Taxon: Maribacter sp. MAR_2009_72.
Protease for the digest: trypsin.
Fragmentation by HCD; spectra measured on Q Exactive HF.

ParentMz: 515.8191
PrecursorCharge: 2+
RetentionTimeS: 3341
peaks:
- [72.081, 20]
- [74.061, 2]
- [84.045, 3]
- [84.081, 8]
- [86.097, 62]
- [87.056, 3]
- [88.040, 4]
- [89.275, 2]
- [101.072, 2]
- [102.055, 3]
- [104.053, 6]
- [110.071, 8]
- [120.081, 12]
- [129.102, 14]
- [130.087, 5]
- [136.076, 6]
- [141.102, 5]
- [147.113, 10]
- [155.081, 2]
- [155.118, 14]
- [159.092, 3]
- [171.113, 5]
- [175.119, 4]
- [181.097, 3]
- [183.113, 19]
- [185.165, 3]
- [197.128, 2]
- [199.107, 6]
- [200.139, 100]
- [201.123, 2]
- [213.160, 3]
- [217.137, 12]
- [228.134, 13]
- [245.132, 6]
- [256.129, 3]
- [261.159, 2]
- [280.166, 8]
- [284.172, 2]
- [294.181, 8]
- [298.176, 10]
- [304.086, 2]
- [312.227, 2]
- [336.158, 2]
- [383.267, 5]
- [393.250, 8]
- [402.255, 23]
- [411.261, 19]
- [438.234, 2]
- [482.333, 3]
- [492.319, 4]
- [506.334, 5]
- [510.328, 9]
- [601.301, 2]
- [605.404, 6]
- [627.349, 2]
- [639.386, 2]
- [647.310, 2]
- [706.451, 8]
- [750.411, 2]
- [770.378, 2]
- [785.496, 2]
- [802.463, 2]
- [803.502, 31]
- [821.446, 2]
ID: NIPTVLVFK, very high, 99%
Modified residues: none | Mass error: +1.3 ppm | Share of listed intensity explained: 78% | Bond coverage: 7 of 8 | Stretches of unproven order: N1-I2
Ion assignments:
72.081  immonium V
74.061  immonium T
84.081  immonium K-NH3
86.097  immonium L/I
87.056  a1
120.081  immonium F
129.102  y1-H2O
130.087  y1-NH3
147.113  y1
171.113  internal-PT-CO
181.097  internal-PT-H2O
183.113  internal-TV-H2O
185.165  internal-VL-CO
199.107  internal-PT
200.139  a2
201.123  internal-TV
213.160  internal-VL
228.134  b2
280.166  internal-PTV-H2O
294.181  y2
298.176  internal-PTV
312.227  internal-VLV
393.250  y3
402.255  y7++
411.261  internal-IPTV
506.334  y4
510.328  internal-PTVLV
605.404  y5
706.451  y6
785.496  y7-H2O
803.502  y7